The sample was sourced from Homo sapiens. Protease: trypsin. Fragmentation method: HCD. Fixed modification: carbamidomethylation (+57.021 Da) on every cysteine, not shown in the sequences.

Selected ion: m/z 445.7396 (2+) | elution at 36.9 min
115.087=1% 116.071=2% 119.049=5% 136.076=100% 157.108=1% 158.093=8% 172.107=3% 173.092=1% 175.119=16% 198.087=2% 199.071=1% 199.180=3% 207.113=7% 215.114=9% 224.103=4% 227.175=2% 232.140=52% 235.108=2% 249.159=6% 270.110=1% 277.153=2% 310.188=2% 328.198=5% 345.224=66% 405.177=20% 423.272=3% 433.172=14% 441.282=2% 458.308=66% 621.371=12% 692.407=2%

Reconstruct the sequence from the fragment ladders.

Precursor m/z 445.7396 at 2+ works out to 889.465 Da neutral mass.

y series, reading in from the C-terminus, initial value water plus a proton (19.018):
y1 175.119: +156.101 = R
y2 232.140: +57.021 = G
y3 345.224: +113.084 = L/I
y4 458.308: +113.084 = L/I
y5 621.371: +163.063 = Y
y6 692.407: +71.036 = A
From the last y ion up to MH+: 198.06 = a gap that this step does not resolve

Stepping through the b ions from the N-terminus, beginning from a proton (1.007):
b ion 199.071: +198.064 = a gap that this step does not resolve
b ion 270.110: +71.039 = A
b ion 433.172: +163.062 = Y

Reading, N- to C-terminus: <198.064>AYLLGR (unresolved stretches are given as masses). Read L as L or I.

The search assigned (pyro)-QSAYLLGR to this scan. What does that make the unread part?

- (pyro)-QS: calculated 198.064, observed 198.064
The peptide's calculated mass is 889.466 Da.

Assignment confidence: 0.99
Fragment ions:
136.076  immonium Y
345.224  y3
458.308  y4
232.140  y2
405.177  a4
175.119  y1
433.172  b4
621.371  y5
215.114  y2-NH3
158.093  y1-NH3
207.113  internal AY-CO
249.159  internal YL-CO
328.198  y3-NH3
199.180  internal LL-CO
441.282  y4-NH3
235.108  internal AY
277.153  internal YL
692.407  y6
227.175  internal LL
157.108  y1-H2O
199.071  b2
270.110  b3